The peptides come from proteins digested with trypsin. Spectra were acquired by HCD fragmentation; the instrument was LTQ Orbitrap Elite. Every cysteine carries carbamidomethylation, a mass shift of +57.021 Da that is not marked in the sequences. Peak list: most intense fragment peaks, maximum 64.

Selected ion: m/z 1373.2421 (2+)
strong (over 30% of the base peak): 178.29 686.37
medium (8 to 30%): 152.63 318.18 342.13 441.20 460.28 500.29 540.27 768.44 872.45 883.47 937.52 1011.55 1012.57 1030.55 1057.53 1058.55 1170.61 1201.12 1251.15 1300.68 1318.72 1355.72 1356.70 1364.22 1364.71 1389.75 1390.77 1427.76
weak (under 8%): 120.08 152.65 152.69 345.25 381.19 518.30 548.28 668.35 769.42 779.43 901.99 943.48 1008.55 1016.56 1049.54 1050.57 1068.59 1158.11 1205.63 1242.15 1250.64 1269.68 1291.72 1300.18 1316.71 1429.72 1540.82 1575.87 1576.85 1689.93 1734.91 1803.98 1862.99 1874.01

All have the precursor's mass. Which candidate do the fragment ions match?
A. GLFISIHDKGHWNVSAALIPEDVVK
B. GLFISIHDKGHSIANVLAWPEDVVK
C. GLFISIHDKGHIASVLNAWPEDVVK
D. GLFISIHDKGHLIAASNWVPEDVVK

GLFISIHDKGHIASVLNAWPEDVVK, candidate C. Matched b and y ions per candidate: 18 for A, 25 for B, 31 for C and 20 for D.

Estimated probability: 0.99
Ions assigned: y3 = 345.25 | y4 = 460.28 | y6 = 686.37 | y7 = 872.45 | y8 = 943.48 | y9 = 1057.53 | y10 = 1170.61 | y11 = 1269.68 | y12 = 1356.70 | y13 = 1427.76 | y14 = 1540.82 | y16 = 1734.91 | y17 = 1862.99 | y21 2+ = 1158.11 | b3 = 318.18 | b5 = 518.30 | b7 = 768.44 | b8 = 883.47 | b9 = 1011.55 | b10 = 1068.59 | b11 = 1205.63 | b12 = 1318.72 | b13 = 1389.75 | b15 = 1575.87 | b17 2+ = 901.99 | b18 = 1874.01 | b18 2+ = 937.52 | b19 2+ = 1030.55 | b22 2+ = 1201.12 | b23 2+ = 1250.64 | b24 2+ = 1300.18 | y6-H2O = 668.35 | y19-NH3 2+ = 1049.54 | b5-H2O = 500.29 | b10-H2O = 1050.57 | b15-H2O 2+ = 779.43 | b23-NH3 2+ = 1242.15 | parent-H2O 2+ = 1364.22 | parent-NH3 2+ = 1364.71 | internal-PED = 342.13 | internal-HDK = 381.19 | internal-PEDV = 441.20 | internal-PEDVV = 540.27 | imm F = 120.08 | b23 2+ isotope = 1251.15 | b24 2+ isotope = 1300.68